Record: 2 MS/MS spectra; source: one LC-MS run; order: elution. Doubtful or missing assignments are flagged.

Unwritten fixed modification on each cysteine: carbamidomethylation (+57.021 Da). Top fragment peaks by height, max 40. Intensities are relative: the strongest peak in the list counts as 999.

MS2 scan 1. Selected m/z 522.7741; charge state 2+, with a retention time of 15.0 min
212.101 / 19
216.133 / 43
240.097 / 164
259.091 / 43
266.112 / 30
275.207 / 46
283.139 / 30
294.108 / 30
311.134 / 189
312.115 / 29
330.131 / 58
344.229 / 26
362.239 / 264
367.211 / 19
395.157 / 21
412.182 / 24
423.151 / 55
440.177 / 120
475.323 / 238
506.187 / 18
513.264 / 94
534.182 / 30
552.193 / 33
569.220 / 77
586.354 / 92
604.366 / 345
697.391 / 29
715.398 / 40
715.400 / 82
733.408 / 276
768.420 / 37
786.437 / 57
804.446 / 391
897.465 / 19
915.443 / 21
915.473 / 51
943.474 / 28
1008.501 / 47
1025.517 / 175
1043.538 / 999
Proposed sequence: unknown

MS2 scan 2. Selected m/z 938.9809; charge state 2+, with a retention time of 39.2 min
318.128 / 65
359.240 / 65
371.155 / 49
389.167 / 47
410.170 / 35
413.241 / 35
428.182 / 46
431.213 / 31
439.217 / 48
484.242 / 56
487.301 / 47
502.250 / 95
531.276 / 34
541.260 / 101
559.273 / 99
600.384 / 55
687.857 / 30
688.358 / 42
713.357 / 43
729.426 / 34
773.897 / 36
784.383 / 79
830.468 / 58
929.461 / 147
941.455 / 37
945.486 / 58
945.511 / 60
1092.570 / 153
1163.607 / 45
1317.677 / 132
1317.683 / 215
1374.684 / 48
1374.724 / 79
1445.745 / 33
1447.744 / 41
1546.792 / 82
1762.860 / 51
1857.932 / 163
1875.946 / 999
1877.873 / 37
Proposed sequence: no peptide assigned
Part of the spectrum fits: LSETAGPGAFDTEIQALR, charge 2, m/z 938.48; its peaks: 359.240 y3, 431.213 b4, 487.301 y4, 502.250 b5, 559.273 b6, 600.384 y5, 729.426 y6, 784.383 b9, 830.468 y7, 1092.570 y9, 1163.607 y10, 1317.677 y12, 1445.745 y14, 1546.792 y15, 1762.860 y17

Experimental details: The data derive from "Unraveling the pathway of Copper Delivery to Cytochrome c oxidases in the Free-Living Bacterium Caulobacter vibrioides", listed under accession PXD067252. Species sampled: Caulobacter vibrioides NA1000. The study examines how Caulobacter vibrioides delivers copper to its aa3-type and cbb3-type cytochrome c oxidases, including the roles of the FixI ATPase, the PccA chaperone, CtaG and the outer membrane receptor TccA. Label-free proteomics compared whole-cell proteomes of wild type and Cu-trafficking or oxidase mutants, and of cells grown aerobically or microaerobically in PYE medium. Proteins were cut into peptides with trypsin. Acquisition was done on timsTOF Pro.